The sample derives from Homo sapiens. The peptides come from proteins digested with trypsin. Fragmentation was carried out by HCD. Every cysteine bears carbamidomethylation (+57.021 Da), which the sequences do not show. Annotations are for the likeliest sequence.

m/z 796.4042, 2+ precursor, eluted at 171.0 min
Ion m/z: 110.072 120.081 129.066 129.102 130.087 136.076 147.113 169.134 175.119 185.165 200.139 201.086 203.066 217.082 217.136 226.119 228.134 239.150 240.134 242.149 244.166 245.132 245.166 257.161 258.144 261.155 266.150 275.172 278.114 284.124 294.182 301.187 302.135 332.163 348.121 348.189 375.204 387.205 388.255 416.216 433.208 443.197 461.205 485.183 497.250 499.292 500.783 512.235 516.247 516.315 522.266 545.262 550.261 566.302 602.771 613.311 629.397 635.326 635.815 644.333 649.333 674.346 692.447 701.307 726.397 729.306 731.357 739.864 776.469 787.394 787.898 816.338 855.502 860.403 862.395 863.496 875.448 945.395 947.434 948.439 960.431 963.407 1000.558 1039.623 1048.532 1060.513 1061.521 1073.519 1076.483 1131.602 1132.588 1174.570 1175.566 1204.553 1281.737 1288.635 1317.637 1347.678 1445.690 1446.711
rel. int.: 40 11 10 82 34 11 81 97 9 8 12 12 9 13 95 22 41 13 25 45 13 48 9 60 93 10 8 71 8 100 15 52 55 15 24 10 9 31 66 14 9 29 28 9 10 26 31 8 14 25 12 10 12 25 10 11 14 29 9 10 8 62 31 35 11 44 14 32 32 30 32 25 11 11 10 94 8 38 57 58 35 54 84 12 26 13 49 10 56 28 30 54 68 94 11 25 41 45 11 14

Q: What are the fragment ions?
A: a2 = 217.136 | b10 = 1204.553 | y7 = 863.496 | y2-NH3 = 258.144 | y8 = 1000.558 | y1-H2O = 129.102 | y1 = 147.113 | y2 = 275.172 | y3 = 388.255 | y11++ = 674.346 | y2-H2O = 257.161 | b9 = 1076.483 | b8 = 963.407 | b2 = 245.132 | int(IQ) = 242.149 | y11 = 1347.678 | b6 = 729.306 | b11 = 1317.637 | imm. H = 110.072 | b8-H2O = 945.395 | a6 = 701.307 | y1-NH3 = 130.087 | y6 = 776.469 | prec-NH3++ = 787.898 | y12++ = 739.864 | y8++ = 500.783 | prec-H2O++ = 787.394 | b4-H2O = 443.197 | y9 = 1131.602 | b4 = 461.205 | y4-NH3 = 499.292 | y9++ = 566.302 | y4 = 516.315 | b7 = 816.338 | int(MSE) = 348.121 | b3 = 332.163 | y12-NH3++ = 731.357 | y5 = 629.397 | int(SE) = 217.082 | b12 = 1445.690 | imm. F = 120.081 | b10++ = 602.771 | int(SEMH) = 485.183 | a4 = 433.208

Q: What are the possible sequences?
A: LMSEMHSFIQIQK
Estimated probability: 99%
Could also be: n/a

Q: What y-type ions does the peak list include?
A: y1, y2, y3, y4, y5, y6, y7, y8, y9, y11 and y12.

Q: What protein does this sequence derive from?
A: Pyrin and HIN domain-containing protein 1 (PYHIN1, Q6K0P9), residues 388 to 400.